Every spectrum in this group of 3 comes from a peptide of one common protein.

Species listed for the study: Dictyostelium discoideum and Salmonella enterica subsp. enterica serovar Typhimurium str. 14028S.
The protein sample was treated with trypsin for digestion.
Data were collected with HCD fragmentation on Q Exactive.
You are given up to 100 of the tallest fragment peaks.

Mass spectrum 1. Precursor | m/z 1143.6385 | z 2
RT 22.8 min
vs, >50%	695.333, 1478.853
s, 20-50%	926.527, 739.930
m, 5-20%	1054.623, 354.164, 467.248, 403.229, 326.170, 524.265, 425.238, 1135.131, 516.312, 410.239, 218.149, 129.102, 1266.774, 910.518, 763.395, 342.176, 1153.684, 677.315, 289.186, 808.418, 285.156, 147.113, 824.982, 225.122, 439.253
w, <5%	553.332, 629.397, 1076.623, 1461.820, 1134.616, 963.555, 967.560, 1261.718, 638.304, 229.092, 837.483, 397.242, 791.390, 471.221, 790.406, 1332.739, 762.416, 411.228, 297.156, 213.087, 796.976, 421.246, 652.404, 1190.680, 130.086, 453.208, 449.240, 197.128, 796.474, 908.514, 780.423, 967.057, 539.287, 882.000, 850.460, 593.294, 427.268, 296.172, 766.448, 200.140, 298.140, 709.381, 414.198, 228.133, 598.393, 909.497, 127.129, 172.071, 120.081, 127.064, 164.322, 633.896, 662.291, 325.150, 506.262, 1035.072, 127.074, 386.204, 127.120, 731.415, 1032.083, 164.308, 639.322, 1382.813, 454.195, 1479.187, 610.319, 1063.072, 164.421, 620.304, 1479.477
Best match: (-17.03)-QIELGNGLPDLVKPAEIINAAK
Confidence: 99%
Assignments: 695.33 b7, 1478.85 y14, 926.53 y9, 739.93 y14(2+), 1054.62 y10, 354.16 b3, 467.25 b4, 403.23 y4, 326.17 a3, 524.27 b5, 425.24 PDLV internal, 1135.13 precursor-NH3(2+), 516.31 y5, 218.15 y2, 129.10 y1-H2O, 1266.77 y12, 910.52 y18(2+), 342.18 LGNG internal, 1153.68 y11, 289.19 y3, 808.42 b8, 285.16 LGN internal, 147.11 y1, 824.98 y16(2+), 225.12 b2, 439.25 a4, 553.33 PDLVK internal, 629.40 y6, 1461.82 y14-NH3, 967.56 y19(2+) iso1, 229.09 GNG internal, 791.39 b8-NH3, 790.41 b8-H2O, 213.09 PD internal, 796.98 y15(2+) iso1, 130.09 y1-NH3, 449.24 b4-H2O, 197.13 a2, 796.47 y15(2+), 908.51 y9-H2O, 780.42 a8, 967.06 y19(2+), 882.00 y17(2+), 200.14 y2-H2O, 298.14 PAE internal, 414.20 ELGN internal, 228.13 IN internal, 909.50 y9-NH3, 172.07 GN internal, 633.90 y12(2+), 506.26 b5-H2O, 1035.07 b20(2+), 386.20 y4-NH3, 731.42 y14-NH3(2+), 620.30 b6-H2O

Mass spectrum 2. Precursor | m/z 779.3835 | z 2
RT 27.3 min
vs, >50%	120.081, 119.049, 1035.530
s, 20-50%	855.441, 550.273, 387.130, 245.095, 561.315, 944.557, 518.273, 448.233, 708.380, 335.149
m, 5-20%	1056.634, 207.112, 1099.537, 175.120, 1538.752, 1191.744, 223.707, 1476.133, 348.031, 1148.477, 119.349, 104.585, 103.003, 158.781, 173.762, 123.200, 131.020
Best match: (-17.03)-QIFSPM(+15.99)FFLLC(+57.02)R
Confidence: 99%
Assignments: 120.08 Imm-F, 855.44 y6, 550.27 y8(2+), 245.10 PM(+15.99) internal, 561.32 y4, 518.27 y8-CH4SO(2+), 448.23 y3, 708.38 y5, 335.15 y2, 207.11 b2-H2O, 1099.54 y8, 175.12 y1

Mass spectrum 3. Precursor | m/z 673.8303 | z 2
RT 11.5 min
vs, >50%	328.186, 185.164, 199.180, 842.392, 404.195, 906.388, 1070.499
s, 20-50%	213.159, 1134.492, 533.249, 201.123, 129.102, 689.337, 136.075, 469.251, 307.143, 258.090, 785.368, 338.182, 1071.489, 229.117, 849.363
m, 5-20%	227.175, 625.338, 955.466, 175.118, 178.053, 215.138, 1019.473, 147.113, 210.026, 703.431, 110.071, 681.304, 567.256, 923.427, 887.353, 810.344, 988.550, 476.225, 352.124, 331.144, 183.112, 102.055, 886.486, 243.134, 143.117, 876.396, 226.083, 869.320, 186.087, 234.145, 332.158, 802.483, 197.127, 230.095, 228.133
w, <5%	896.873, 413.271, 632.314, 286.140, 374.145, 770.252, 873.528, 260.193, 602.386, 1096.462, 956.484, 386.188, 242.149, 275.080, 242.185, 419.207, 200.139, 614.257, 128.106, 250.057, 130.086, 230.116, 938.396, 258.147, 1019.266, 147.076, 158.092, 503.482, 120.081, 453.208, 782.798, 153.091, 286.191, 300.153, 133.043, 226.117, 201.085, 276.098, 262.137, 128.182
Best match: VIDIGC(+57.02)GVGGPM(+15.99)R
Confidence: 99%
Assignments: 328.19 b3, 185.16 a2, 842.39 y9-CH4SO, 906.39 y9, 1070.50 y11-CH4SO, 213.16 b2, 1134.49 y11, 533.25 y5, 689.34 y7, 469.25 y5-CH4SO, 785.37 y8-CH4SO, 849.36 y8, 625.34 y7-CH4SO, 175.12 y1, 1019.47 y10, 476.23 y4, 331.14 IGC(+57.02) internal, 632.31 y6, 286.14 DIG internal, 374.15 GC(+57.02)GV internal, 275.08 GC(+57.02)G internal, 419.21 y3, 158.09 y1-NH3, 133.04 Imm-C(cam)

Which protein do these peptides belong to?
Probable cycloartenol-C-24-methyltransferase 1 (smt1, Q54I98, Dictyostelium discoideum).

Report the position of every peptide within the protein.
VIDIGCGVGGPMR (115-127), QIELGNGLPDLVKPAEIINAAK (236-257), QIFSPMFFLLCR (338-349).

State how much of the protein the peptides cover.
47 of its 354 residues (13%).